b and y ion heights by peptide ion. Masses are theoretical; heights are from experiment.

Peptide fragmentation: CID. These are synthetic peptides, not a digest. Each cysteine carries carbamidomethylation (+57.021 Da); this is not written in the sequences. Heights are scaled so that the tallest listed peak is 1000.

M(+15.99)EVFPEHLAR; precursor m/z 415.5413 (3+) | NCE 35
869.463(5) = y7
749.317(36) = b6
722.394(203) = y6
625.342(31) = y5
620.275(12) = b5
549.291(221) = y9++
535.752(6) = b9++
523.222(74) = b4
500.234(291) = b8++
496.299(167) = y4
484.769(980) = y8++
443.692(112) = b7++
435.235(1000) = y7++
376.154(264) = b3
361.701(894) = y6++
359.240(242) = y3
313.174(57) = y5++
277.085(214) = b2
248.653(279) = y4++
246.156(111) = y2
180.124(2) = y3++
175.119(38) = y1

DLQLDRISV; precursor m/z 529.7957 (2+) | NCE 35
941.505(264) = b8
854.473(1000) = b7
830.473(231) = y7
741.389(187) = b6
702.414(679) = y6
589.330(436) = y5
585.288(72) = b5
474.303(103) = y4
472.282(343) = y8++
471.256(804) = b8++
470.261(203) = b4
427.740(92) = b7++
415.740(567) = y7++
371.198(46) = b6++
357.177(305) = b3
318.202(73) = y3
295.169(1) = y5++
229.118(169) = b2
205.118(437) = y2

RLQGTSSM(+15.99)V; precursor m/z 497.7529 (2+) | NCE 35
877.420(259) = b8
838.398(7) = y8
730.384(241) = b7
725.313(98) = y7
643.352(248) = b6
597.255(289) = y6
556.320(289) = b5
540.233(49) = y5
455.272(69) = b4
439.213(1000) = b8++
439.186(1000) = y4
398.251(427) = b3
365.696(19) = b7++
352.154(135) = y3
322.180(15) = b6++
278.664(3) = b5++
270.192(78) = b2
265.122(144) = y2
228.140(7) = b4++

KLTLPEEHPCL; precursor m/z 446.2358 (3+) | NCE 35
1045.568(1) = b9
994.466(1) = y8
948.515(3) = b8
881.382(15) = y7
811.456(2) = b7
784.329(44) = y6
682.413(16) = b6
655.287(123) = y5
603.303(1000) = b10++
553.371(16) = b5
548.261(9) = y9++
526.244(22) = y4
523.287(34) = b9++
497.737(12) = y8++
474.761(63) = b8++
456.318(285) = b4
441.195(1) = y7++
406.232(17) = b7++
392.668(9) = y6++
389.185(163) = y3
343.234(26) = b3
341.710(88) = b6++
328.147(27) = y5++
292.133(12) = y2
277.189(36) = b5++
242.186(18) = b2
172.121(1) = b3++
132.102(35) = y1

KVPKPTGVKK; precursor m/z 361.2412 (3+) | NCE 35
807.509(44) = b8
757.493(12) = y7
708.440(93) = b7
629.398(106) = y6
550.371(18) = b5
532.345(29) = y5
477.311(970) = y9++
468.305(656) = b9++
453.318(85) = b4
431.298(210) = y4
427.777(1000) = y8++
404.258(187) = b8++
374.276(49) = y3
354.724(578) = b7++
326.213(62) = b6++
325.223(130) = b3
315.203(133) = y6++
275.689(52) = b5++
275.208(27) = y2
228.171(111) = b2
227.163(102) = b4++
216.152(22) = y4++
147.113(130) = y1
138.108(6) = y2++

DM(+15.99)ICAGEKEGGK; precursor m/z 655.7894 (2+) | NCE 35
1164.466(43) = b11
1107.445(34) = b10
1050.423(180) = b9
1048.509(278) = y10
935.425(700) = y9
921.380(18) = b8
793.286(109) = b7
775.394(396) = y8
704.357(422) = y7
664.243(11) = b6
647.336(603) = y6
607.221(96) = b5
598.276(1000) = y11++
582.737(18) = b11++
554.226(1) = b10++
536.184(54) = b4
525.715(103) = b9++
524.758(318) = y10++
518.293(262) = y5
468.216(100) = y9++
390.198(86) = y4
388.201(2) = y8++
376.154(150) = b3
324.172(1) = y6++
263.070(228) = b2
261.156(125) = y3
204.134(13) = y2

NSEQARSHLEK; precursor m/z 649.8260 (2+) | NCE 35
1184.602(6) = y10
1152.539(162) = b10
1097.570(44) = y9
1023.497(473) = b9
968.527(68) = y8
910.413(321) = b8
840.469(85) = y7
773.354(71) = b7
769.432(96) = y6
686.322(129) = b6
613.330(163) = y5
592.805(193) = y10++
576.773(1000) = b10++
549.289(71) = y9++
530.221(64) = b5
526.298(95) = y4
512.252(296) = b9++
484.767(203) = y8++
459.183(23) = b4
455.710(233) = b8++
389.239(155) = y3
387.180(11) = b7++
385.219(20) = y6++
343.664(11) = b6++
331.125(36) = b3
307.169(7) = y5++
276.155(150) = y2
202.082(24) = b2

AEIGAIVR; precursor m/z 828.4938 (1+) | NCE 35
757.457(5) = y7
654.382(17) = b7
628.414(1000) = y6
555.314(49) = b6
515.330(27) = y5
458.309(11) = y4
442.230(91) = b5
387.271(9) = y3
371.193(13) = b4
314.171(16) = b3
274.187(8) = y2